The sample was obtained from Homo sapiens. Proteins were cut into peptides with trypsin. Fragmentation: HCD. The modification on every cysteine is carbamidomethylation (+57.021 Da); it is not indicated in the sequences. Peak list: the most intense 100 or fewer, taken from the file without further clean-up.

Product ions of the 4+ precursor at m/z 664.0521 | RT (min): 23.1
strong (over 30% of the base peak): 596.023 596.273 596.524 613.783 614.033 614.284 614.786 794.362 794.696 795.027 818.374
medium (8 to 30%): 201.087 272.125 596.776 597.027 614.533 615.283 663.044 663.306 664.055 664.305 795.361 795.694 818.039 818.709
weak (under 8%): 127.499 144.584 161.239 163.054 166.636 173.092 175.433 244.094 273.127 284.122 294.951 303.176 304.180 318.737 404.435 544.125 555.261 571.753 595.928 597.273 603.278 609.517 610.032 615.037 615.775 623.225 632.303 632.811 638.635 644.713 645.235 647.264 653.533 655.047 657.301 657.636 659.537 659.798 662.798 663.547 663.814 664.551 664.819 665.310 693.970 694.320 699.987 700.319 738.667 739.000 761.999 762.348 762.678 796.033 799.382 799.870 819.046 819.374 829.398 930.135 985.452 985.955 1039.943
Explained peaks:
303.176  y2
555.261  y4
985.452  y17^2+
657.301  y17^3+
699.987  y18^3+
794.362  y21^3+
596.023  y21^4+
818.039  y22^3+
613.783  y22^4+
201.087  b2
272.125  b3
173.092  a2
659.537  parent-NH3^4+
284.122  int PAD
273.127  b3 M+1
304.180  y2 M+1
596.273  y21^4+ M+1
596.524  y21^4+ M+2
596.776  y21^4+ M+3
614.033  y22^4+ M+1
614.284  y22^4+ M+2
614.533  y22^4+ M+3
657.636  y17^3+ M+1
700.319  y18^3+ M+1
794.696  y21^3+ M+1
795.027  y21^3+ M+2
795.361  y21^3+ M+3
818.374  y22^3+ M+1
818.709  y22^3+ M+2
819.046  y22^3+ M+3
985.955  y17^2+ M+1
Possible sequences:
1. AEAPADQGSEVTDNQREEAVHDQR via the M+1 peak 0.90
Mods: none; Calculated monoisotopic mass: 2651.1808 Da; Explained intensity: 76%; Backbone bonds with an ion: 6 of 23; Protein's organism: Homo sapiens